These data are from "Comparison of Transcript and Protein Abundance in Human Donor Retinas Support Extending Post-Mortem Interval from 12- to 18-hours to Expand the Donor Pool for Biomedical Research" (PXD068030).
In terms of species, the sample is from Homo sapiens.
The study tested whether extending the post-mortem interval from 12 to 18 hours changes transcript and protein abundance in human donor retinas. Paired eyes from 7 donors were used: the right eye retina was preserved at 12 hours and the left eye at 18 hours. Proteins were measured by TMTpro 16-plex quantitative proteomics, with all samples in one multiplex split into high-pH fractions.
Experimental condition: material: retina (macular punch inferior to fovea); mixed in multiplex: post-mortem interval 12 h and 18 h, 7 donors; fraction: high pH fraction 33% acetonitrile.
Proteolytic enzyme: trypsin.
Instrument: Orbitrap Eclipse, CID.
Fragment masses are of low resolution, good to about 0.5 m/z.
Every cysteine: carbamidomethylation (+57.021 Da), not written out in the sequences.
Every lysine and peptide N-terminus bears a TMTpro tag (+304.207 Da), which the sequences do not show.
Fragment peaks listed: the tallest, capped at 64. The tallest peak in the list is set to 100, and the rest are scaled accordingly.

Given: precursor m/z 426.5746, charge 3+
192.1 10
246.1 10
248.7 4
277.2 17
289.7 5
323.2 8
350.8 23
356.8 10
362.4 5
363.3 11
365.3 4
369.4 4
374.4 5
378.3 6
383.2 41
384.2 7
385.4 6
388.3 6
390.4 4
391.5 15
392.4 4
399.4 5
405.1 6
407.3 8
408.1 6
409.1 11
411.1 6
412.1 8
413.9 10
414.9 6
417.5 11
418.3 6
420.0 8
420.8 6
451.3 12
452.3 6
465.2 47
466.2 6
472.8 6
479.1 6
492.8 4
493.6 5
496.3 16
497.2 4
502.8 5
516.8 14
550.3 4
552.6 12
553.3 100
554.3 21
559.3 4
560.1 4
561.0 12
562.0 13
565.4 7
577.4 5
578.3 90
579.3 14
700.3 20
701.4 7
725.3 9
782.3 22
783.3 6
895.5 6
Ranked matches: {"CLFGLHAR": 0.99}
Formula: C51[13C]7H93N15[15N]2O13S | Calculated monoisotopic mass: 1276.7035 Da | Precursor error: -1.2 ppm | Share of listed intensity explained: 67% | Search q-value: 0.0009 | Observed mass: 1276.702 Da
Fragment ions: y2 = 246.1 | y3 = 383.2 | y3^2 = 192.1 | y4 = 496.3 | y4^2 = 248.7 | y5 = 553.3 | y5^2 = 277.2 | y6 = 700.3 | y6^2 = 350.8 | y7^2 = 407.3 | b1 = 465.2 | b2 = 578.3 | b3 = 725.3 | b3^2 = 363.3 | b4 = 782.3 | b5 = 895.5 | b6^2 = 516.8 | b7^2 = 552.6 | a2 = 550.3 | y3 13C = 384.2 | b1 13C = 466.2 | y4 13C = 497.2 | y5 13C = 554.3 | b2 13C = 579.3 | y6 13C = 701.4 | b4 13C = 783.3